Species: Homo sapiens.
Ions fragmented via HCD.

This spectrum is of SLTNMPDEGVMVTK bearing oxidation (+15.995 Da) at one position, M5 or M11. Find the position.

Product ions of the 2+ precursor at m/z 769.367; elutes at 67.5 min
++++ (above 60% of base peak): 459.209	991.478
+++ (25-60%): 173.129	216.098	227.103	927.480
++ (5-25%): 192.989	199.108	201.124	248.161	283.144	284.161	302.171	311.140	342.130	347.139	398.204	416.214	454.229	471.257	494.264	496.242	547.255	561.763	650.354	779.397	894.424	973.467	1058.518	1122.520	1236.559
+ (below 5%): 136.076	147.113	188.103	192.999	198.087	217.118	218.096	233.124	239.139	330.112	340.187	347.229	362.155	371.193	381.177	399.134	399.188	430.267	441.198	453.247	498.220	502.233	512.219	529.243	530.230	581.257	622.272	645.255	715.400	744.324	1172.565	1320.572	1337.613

Modified at M11: SLTNMPDEGVM(+15.99)VTK. Checked against b5 at 547.255, y7 at 779.397 and y9 at 991.478: M11 fits, no fit for M5.

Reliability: 0.99
Ions assigned: {"y1": 147.113, "a2": 173.129, "int TN-CO": 188.103, "int TN-H2O": 198.087, "b2": 201.124, "int TN": 216.098, "y2": 248.161, "b3-H2O": 284.161, "b3": 302.171, "int PDE": 342.130, "int TNM": 347.139, "y3": 347.229, "b4-H2O": 398.204, "b4-NH3": 399.188, "b4": 416.214, "y4-CH4SO": 430.267, "y4": 494.264, "y9^2": 496.242, "int PDEGV": 498.220, "b5-H2O": 529.243, "b5-NH3": 530.230, "b5": 547.255, "y10^2": 561.763, "int PDEGVM(+15.99)": 645.255, "y6": 650.354, "y7-CH4SO": 715.400, "y7": 779.397, "y8": 894.424, "y9-CH4SO": 927.480, "y9-H2O": 973.467, "y9": 991.478, "y10-CH4SO": 1058.518, "y10": 1122.520, "y11-CH4SO": 1172.565, "y11": 1236.559, "y12-NH3": 1320.572, "y12": 1337.613}